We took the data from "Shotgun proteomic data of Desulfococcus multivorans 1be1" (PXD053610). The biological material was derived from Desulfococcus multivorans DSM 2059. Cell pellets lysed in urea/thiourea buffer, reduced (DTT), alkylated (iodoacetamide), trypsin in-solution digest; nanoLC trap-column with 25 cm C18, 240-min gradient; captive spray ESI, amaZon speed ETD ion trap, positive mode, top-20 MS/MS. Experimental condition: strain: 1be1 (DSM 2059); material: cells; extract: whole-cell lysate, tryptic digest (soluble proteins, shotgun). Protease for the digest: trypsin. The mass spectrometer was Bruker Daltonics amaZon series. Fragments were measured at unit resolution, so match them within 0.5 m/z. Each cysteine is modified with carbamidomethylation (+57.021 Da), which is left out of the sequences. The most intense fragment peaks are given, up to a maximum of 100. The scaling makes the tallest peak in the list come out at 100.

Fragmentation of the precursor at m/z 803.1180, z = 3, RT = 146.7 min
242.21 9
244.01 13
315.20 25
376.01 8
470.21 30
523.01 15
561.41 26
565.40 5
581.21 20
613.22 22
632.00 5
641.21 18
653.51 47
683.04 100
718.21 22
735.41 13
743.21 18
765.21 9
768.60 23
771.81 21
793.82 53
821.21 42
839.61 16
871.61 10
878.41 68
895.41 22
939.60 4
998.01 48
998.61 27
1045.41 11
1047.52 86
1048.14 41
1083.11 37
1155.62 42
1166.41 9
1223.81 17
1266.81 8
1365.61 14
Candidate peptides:
1. KVASVEIPTMGAGDLGLDPAAVAPK (confidence 90%)
Chemical formula: C106H179N27O34S
Mass error: +20.5 ppm
Matched intensity: 35%
Bonds covered: 6 of 24
Species: Desulfococcus multivorans
Residues whose order the peaks leave open: K1-A12, G13-L15, G16-L17, P19-A21, A23-K25
Peak identities: y3 at 315.20 | y7 at 653.51 | y8 at 768.60 | y10²⁺ at 470.21 | y13 at 1223.81 | b15²⁺ at 735.41 | b18²⁺ at 878.41 | b21²⁺ at 998.01 | b22²⁺ at 1047.52